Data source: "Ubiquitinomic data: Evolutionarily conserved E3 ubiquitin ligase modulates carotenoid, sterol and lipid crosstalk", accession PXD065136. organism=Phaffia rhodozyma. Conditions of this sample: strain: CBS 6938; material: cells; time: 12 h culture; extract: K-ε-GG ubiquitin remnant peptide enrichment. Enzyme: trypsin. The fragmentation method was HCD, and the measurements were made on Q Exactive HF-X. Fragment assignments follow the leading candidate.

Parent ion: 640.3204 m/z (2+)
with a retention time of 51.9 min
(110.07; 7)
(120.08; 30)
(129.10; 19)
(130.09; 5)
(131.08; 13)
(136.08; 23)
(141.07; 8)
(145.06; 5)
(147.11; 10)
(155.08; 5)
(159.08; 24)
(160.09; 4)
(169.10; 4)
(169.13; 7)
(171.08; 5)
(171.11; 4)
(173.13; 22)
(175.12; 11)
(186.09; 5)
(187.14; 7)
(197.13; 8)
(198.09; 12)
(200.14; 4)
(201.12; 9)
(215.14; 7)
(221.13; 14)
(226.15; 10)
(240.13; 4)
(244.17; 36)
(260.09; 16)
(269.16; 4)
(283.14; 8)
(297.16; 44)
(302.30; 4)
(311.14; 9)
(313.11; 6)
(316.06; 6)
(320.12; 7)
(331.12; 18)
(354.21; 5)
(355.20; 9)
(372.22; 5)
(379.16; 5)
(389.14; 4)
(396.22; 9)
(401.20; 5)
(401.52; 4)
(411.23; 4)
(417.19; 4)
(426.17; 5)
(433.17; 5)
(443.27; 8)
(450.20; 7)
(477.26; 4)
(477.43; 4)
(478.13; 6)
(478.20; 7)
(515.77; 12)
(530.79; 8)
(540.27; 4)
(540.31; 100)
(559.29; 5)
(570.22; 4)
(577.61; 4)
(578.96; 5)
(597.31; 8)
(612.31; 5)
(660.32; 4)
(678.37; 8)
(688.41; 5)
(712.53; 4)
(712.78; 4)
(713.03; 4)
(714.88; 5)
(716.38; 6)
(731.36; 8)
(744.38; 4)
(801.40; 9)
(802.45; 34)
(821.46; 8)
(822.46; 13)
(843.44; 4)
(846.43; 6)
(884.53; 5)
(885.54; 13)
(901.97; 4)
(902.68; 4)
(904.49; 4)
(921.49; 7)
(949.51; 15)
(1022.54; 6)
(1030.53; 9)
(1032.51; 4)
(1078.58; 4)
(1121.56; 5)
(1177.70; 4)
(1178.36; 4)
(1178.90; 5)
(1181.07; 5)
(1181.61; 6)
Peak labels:
  120.08 Imm-F
  129.10 y1-H2O
  130.09 y1-NH3
  131.08 a2
  136.08 Imm-Y
  141.07 b2-H2O
  147.11 y1
  159.08 b2
  198.09 b3-H2O
  226.15 y2-H2O
  244.17 y2
  260.09 int(SGD)
  297.16 int(PAQ)
  313.11 b4-H2O
  320.12 int(GDF)
  331.12 b4
  354.21 y3-H2O
  355.20 y3-NH3
  372.22 y3
  396.22 int(VPAQ)
  426.17 int(DFY)
  443.27 y4
  450.20 a5
  478.20 b5
  540.31 y5
  802.45 y7
  949.51 y8
  1121.56 y10
Possible sequences:
1) ASGDFYVPAQPK - 0.99
PTMs: none; Calculated monoisotopic mass: 1278.6245 Da; Intensity explained: 52%; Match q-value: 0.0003; Protein match: 60s ribosomal protein l7 (A0A0F7SQN3)